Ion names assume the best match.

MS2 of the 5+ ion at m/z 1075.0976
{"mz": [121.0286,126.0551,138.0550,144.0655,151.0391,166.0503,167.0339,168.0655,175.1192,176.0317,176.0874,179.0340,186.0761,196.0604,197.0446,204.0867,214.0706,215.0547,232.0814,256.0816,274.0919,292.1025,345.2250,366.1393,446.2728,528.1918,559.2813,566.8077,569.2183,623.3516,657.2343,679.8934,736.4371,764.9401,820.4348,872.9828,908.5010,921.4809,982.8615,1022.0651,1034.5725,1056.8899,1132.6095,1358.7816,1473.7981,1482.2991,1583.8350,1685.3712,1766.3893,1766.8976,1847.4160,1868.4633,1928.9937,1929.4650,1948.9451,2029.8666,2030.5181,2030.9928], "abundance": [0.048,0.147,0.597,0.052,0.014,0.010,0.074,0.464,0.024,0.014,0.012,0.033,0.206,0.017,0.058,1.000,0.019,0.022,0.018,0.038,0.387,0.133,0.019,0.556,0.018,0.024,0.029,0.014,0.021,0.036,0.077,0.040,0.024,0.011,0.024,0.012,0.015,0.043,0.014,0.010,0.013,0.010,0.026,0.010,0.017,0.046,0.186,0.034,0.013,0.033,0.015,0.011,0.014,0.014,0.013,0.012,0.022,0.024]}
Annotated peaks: y1 +R at 175.12; y3 +GL at 345.23; y4 +T at 446.27; y7 +C(+57.02)TL at 820.43; y8 +T at 921.48; y9 +L at 1034.57; b10 at 1132.61; b10++ at 566.81; b11++ +L at 623.35; b12 +L at 1358.78; b12++ at 679.89; b13++ +L at 736.44; b14++ +G at 764.94; b16++ +SE at 872.98; b17++ +A at 908.50; b19++ +NL at 1022.07; ox HexNAc fragment at 138.06; ox HexNAc fragment at 144.07; ox HexNAc-2H2O at 168.07; ox HexNAc-H2O at 186.08; ox HexNAc at 204.09; ox NeuAc-H2O at 274.09; ox NeuAc at 292.10; ox HexHexNAc at 366.14; ox Hex2HexNAc at 528.19; ox HexHexNAcNeuAc at 657.23; Y0++ at 1482.30; Y1++ at 1583.84; Y2++ at 1685.37
Suggested sequence: LSLHRPALEDLLLGSEAN(+2407.85)LTC(+57.02)TLTGLR
Match probability: 90%
Competing matches: none
Mods: an N-glycan of composition HexNAc5Hex5NeuAc2 on N18 and carbamidomethylation on C21
Formula: C220H368N44O107S
Matched intensity: 84%
Bond coverage: 13 of 26

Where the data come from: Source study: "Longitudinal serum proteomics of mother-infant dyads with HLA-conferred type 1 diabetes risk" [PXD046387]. Species of origin: Homo sapiens. Sample details: material: serum; clinical group: HLA-conferred type 1 diabetes risk; time: time of delivery. The proteins were cleaved with trypsin. Spectra from Q Exactive HF, fragmentation method HCD.